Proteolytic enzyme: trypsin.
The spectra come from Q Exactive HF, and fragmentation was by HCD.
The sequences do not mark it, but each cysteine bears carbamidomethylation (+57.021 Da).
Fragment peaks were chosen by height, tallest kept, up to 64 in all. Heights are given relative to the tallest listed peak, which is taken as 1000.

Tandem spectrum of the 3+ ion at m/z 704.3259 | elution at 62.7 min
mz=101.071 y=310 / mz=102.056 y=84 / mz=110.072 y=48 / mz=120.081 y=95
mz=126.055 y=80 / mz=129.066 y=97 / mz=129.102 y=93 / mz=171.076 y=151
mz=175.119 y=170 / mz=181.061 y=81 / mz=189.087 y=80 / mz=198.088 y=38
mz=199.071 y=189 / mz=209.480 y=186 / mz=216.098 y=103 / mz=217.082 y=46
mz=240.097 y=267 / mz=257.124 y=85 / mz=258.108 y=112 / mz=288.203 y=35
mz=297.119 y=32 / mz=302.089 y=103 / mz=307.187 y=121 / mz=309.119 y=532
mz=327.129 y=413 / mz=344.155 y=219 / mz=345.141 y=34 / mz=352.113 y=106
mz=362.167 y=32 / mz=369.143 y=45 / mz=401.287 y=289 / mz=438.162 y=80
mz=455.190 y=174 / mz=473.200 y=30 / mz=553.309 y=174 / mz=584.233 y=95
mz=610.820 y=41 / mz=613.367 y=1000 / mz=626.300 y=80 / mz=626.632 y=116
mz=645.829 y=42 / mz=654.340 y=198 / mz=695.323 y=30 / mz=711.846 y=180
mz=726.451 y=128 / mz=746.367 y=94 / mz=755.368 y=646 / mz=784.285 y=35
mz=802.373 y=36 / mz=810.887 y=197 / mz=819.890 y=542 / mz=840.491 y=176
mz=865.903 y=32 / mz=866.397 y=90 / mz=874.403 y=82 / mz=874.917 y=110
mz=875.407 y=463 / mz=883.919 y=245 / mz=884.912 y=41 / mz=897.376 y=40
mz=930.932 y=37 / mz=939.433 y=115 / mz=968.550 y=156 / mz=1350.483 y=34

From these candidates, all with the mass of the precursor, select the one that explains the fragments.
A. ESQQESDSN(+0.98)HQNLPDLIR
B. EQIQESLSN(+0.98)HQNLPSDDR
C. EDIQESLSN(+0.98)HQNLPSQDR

A, sequence ESQQESDSN(+0.98)HQNLPDLIR.

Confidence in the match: 99%
Peak annotations: 101.071 -> immonium Q | 102.056 -> a1 | 110.072 -> immonium H | 175.119 -> y1 | 189.087 -> a2 | 198.088 -> int. SQ-H2O | 199.071 -> b2-H2O | 216.098 -> int. SQ | 217.082 -> b2 | 240.097 -> int. QE-H2O | 257.124 -> int. QQ | 258.108 -> int. QE | 288.203 -> y2 | 307.187 -> y5(2+) | 327.129 -> b3-H2O | 344.155 -> int. SQQ | 345.141 -> b3 | 401.287 -> y3 | 455.190 -> b4-H2O | 473.200 -> b4 | 553.309 -> y9(2+) | 584.233 -> b5-H2O | 610.820 -> y10(2+) | 613.367 -> y5 | 645.829 -> y11-NH3(2+) | 654.340 -> y11(2+) | 711.846 -> y12(2+) | 726.451 -> y6 | 746.367 -> y13-H2O(2+) | 755.368 -> y13(2+) | 810.887 -> y14-H2O(2+) | 819.890 -> y14(2+) | 840.491 -> y7 | 874.917 -> y15-H2O(2+) | 875.407 -> y15-NH3(2+) | 883.919 -> y15(2+) | 939.433 -> y16-NH3(2+) | 968.550 -> y8